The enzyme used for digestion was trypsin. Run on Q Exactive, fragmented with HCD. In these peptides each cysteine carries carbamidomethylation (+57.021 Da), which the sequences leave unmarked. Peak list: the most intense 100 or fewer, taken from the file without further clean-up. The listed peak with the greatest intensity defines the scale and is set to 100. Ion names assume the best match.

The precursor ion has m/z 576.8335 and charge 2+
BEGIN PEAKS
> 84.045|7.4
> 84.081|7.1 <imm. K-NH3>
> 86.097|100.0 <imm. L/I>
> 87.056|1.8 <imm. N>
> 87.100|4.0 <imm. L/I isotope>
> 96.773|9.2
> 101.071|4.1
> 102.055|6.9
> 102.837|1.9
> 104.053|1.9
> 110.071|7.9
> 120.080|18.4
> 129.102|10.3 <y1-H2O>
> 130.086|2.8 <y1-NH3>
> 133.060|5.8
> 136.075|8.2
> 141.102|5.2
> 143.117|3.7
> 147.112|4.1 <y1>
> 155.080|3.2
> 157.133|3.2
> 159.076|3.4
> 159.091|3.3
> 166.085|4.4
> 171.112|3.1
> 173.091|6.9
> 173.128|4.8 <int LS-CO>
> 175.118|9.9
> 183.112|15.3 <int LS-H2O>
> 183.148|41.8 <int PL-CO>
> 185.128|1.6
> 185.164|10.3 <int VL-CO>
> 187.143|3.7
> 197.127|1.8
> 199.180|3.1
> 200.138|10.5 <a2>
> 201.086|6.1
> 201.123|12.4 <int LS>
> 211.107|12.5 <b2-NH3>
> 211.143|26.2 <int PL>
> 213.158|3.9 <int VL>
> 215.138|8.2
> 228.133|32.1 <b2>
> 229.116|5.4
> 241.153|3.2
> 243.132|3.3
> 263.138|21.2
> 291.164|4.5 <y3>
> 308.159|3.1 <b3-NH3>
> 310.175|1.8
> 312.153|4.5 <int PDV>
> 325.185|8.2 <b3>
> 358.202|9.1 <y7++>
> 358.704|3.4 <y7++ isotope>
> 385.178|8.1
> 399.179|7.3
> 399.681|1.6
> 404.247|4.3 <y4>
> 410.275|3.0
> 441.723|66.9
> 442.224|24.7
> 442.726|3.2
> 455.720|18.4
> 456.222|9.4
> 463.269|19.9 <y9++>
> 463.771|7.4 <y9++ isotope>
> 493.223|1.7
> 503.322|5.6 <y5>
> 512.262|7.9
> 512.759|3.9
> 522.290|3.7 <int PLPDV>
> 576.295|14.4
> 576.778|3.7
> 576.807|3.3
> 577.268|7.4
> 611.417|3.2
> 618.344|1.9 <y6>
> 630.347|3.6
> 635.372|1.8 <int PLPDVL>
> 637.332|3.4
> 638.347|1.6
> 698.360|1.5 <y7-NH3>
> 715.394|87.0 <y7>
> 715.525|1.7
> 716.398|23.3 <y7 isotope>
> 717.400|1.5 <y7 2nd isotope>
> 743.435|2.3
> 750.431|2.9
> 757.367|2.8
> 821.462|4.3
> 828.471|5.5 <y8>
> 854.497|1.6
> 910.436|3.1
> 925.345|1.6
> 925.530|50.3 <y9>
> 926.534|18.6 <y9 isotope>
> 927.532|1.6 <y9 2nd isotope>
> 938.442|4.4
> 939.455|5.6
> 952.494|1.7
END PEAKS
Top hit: LNPLPDVLSGK
Match probability: 0.99
Mods: none
Theoretical neutral mass: 1151.6550 Da
Error: -2.2 ppm
Intensity explained: 58%
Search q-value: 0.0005
Stretches of unproven order: L1-N2, S9-G10